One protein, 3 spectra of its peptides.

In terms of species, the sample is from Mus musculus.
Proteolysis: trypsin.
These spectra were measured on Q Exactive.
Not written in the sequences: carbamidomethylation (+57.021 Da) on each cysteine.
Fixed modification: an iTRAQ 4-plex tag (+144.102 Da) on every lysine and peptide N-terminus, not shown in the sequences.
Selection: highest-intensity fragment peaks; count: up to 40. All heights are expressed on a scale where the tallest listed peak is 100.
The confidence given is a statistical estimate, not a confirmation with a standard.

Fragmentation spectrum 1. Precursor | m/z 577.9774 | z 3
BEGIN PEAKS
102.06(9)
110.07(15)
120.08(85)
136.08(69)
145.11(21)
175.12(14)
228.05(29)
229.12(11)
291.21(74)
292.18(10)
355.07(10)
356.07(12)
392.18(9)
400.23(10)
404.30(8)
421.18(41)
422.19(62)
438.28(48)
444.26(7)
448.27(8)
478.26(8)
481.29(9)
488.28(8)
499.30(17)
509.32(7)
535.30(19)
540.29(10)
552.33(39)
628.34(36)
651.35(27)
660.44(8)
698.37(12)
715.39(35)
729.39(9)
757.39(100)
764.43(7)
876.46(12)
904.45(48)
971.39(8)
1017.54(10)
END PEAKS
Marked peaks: y1 +K = 291.21; y2 +F = 438.28; y3 +N = 552.33; y4 +Y = 715.39; b3 +PAS = 400.23; b4 +V = 499.30; b5 +E = 628.34; b6 +E = 757.39; b7 +F = 904.45; b8 +L = 1017.54; y3-17 = 535.30; y4-17 = 698.37; b4-18 = 481.29; a6 = 729.39; a7 = 876.46; int VE = 229.12; imm E = 102.06; imm F = 120.08; imm Y = 136.08; cleaved tag = 145.11
Top candidate: PASVEEFLYNFK (prob. 0.99)

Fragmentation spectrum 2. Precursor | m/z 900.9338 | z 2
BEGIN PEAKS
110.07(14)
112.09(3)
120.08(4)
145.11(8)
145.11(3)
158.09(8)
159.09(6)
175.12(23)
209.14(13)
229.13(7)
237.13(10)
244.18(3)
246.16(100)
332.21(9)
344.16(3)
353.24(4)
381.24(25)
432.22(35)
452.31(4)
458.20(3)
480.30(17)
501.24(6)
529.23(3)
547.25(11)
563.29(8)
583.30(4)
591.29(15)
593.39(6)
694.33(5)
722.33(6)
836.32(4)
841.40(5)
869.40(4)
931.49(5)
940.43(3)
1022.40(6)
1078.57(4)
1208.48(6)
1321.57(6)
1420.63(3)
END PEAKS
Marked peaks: y1 +R = 175.12; y2 +A = 246.16; y4 +AD = 432.22; y5 +N[Deamidated] = 547.25; y7 +CE = 836.32; y8 +W = 1022.40; y9 +W = 1208.48; y10 +L = 1321.57; y11 +V = 1420.63; b1 +V = 244.18; b2 +H = 381.24; b3 +V = 480.30; b4 +L = 593.39; b7(2+) +WWC = 563.29; y1-17 = 158.09; y2-17 = 229.13; y3-17 = 344.16; y5-18 = 529.23; a2 = 353.24; a3 = 452.31; int HV-28 = 209.14; int HV = 237.13; imm H = 110.07; imm R-17 = 112.09; imm W = 159.09; cleaved tag = 145.11
Top candidate: VHVLWWCEN[Deamidated]ADAR (prob. 0.99)

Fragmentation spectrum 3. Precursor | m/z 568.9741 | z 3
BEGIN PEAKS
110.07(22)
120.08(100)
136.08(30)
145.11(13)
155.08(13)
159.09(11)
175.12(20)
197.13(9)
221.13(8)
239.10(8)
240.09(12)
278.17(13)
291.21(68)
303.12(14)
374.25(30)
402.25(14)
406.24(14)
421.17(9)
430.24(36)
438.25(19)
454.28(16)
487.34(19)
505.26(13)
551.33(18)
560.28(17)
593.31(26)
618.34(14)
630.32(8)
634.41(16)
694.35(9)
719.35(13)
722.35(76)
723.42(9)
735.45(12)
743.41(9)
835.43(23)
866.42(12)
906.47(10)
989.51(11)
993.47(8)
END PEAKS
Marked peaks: y1 +K = 291.21; y2 +M[Oxidation] = 438.25; y3 +L = 551.33; b3 +EGV = 430.24; b4 +Y = 593.31; b5 +E = 722.35; b6 +L = 835.43; b7 +A = 906.47; y2-64 = 374.25; y3-64 = 487.34; y4-64 = 634.41; y5-64 = 735.45; b8-18 = 989.51; a3 = 402.25; a5 = 694.35; imm F = 120.08; imm Y = 136.08; cleaved tag = 145.11
Top candidate: EGVYELATFLM[Oxidation]K (prob. 0.99)

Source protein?
Nipsnap homolog 3A (Nipsnap3a, B1AWZ3).

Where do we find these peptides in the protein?
PASVEEFLYNFK (46-57), EGVYELATFLMK (143-154), VHVLWWCENADAR (194-206).

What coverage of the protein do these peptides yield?
They cover 15% of the protein, 37 of its 247 residues.